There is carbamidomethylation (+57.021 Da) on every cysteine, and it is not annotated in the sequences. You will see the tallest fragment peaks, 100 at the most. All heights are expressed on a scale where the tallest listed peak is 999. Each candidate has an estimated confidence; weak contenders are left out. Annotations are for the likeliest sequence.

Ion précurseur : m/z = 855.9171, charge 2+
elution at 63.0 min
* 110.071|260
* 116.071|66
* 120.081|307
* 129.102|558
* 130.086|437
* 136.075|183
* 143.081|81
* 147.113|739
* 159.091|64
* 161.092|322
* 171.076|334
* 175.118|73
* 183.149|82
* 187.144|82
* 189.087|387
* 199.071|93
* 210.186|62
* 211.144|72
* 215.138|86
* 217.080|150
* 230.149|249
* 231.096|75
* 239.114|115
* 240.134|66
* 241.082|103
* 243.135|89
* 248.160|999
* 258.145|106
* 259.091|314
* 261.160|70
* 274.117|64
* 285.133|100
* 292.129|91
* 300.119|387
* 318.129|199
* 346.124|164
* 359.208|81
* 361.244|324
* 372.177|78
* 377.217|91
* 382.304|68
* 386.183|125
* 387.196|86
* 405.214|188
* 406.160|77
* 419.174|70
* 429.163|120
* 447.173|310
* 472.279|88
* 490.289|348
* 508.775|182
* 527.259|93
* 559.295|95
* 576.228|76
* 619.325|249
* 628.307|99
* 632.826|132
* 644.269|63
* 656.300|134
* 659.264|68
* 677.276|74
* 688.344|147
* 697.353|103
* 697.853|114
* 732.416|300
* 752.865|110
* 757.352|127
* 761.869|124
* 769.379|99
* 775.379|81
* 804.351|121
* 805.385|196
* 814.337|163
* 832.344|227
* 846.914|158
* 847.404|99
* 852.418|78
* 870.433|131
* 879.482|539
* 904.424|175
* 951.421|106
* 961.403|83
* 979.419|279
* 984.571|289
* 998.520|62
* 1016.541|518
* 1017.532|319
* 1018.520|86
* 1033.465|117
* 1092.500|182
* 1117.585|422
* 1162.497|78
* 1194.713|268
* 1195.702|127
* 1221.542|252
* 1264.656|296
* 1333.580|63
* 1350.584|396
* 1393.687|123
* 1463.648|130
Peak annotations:
110.071  immonium H
120.081  immonium F
129.102  y1-H2O
130.086  y1-NH3
147.113  y1
161.092  a2
171.076  b2-H2O
187.144  internal-LT-CO
189.087  b2
199.071  internal-SE-H2O
215.138  internal-LT
217.080  internal-SE
230.149  y2-H2O
231.096  internal-EE-CO
239.114  internal-TH
241.082  internal-EE-H2O
243.135  internal-LE
248.160  y2
259.091  internal-EE
261.160  internal-FL
285.133  internal-HF
300.119  b3-H2O
318.129  b3
346.124  internal-SEE
361.244  y3
372.177  internal-LEE
386.183  internal-FTH
406.160  internal-EEF
419.174  a4
429.163  b4-H2O
447.173  b4
472.279  y4-H2O
490.289  y4
508.775  y8^2
527.259  internal-HFLE
559.295  y9^2
576.228  b5-H2O
619.325  y5
632.826  y10^2
677.276  b6-H2O
688.344  y11-H2O^2
697.353  y11^2
697.853  y11^2 13C
732.416  y6
752.865  y12-H2O^2
761.869  y12^2
804.351  a7
805.385  y13^2
814.337  b7-H2O
832.344  b7
846.914  p-H2O^2
847.404  p-NH3^2
879.482  y7
951.421  a8
961.403  b8-H2O
979.419  b8
998.520  y8-H2O
1016.541  y8
1092.500  b9
1117.585  y9
1221.542  b10
1264.656  y10
1350.584  b11
1393.687  y11
Potential peptides:
  TSEEFTHFLEELTK: 0.99
PTMs: none | Formula: C77H115N17O27 | Monoisotopic mass: 1709.8148 Da | Mass error: +2.8 ppm | Matched intensity: 78% | Cleavages seen: 13 of 13 | Measured neutral mass: 1709.820 Da | Order not shown by the fragments: none

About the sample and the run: Proteolysis was carried out with trypsin. Measured on Q Exactive (HCD).